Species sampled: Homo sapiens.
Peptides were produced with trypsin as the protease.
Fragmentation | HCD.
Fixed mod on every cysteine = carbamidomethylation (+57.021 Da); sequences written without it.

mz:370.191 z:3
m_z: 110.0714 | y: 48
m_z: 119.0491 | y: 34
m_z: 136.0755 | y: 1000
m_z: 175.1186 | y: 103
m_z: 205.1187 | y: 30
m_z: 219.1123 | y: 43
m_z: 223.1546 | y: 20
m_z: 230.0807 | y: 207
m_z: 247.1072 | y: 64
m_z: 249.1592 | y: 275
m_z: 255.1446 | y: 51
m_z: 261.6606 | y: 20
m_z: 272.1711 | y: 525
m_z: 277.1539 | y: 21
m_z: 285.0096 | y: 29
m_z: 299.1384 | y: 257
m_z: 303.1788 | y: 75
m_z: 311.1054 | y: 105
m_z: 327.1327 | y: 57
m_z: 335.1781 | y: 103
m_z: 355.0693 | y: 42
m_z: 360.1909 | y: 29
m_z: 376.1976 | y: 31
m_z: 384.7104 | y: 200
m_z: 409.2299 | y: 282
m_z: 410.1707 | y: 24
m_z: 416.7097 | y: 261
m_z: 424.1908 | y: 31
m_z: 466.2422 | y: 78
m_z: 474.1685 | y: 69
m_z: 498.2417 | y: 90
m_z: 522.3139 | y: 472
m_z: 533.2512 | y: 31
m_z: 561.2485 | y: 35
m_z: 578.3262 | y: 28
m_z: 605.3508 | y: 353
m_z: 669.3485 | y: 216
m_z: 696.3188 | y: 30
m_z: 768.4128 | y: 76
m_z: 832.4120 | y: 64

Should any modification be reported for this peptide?
Yes. To be listed: oxidation on M4.

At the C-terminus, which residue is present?
Arginine (R)

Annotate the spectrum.
ion	m/z
y(1)	175.1186
y(2)	272.1711
y(3)	409.2299
y(3)^2	205.1187
y(4)	522.3139
y(4)^2	261.6606
y(5)	669.3485
y(5)^2	335.1781
y(6)	832.4120
y(6)^2	416.7097
y(7)^2	498.2417
b(2)	277.1539
y(2)-17	255.1446
y(5)-64	605.3508
y(5)-64^2	303.1788
y(6)-64	768.4128
y(6)-64^2	384.7104
y(7)-64^2	466.2422
a(2)	249.1592
YY-28 internal	299.1384
YM[+15.9949] internal	311.1054
YY internal	327.1327
YM[+15.9949]L internal	424.1908
YYM[+15.9949] internal	474.1685
YM[+15.9949]LH internal	561.2485
Imm-H	110.0714
Imm-Y	136.0755

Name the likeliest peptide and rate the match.
LYYM[+15.9949]LHPR
Certainty: near certain, 99%

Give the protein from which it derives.
Zinc finger matrin-type protein 4 (ZMAT4, Q9H898), residues 44 to 51.

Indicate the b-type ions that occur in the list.
b2.

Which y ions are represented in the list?
y1, y2, y3, y4, y5, y6 and y7.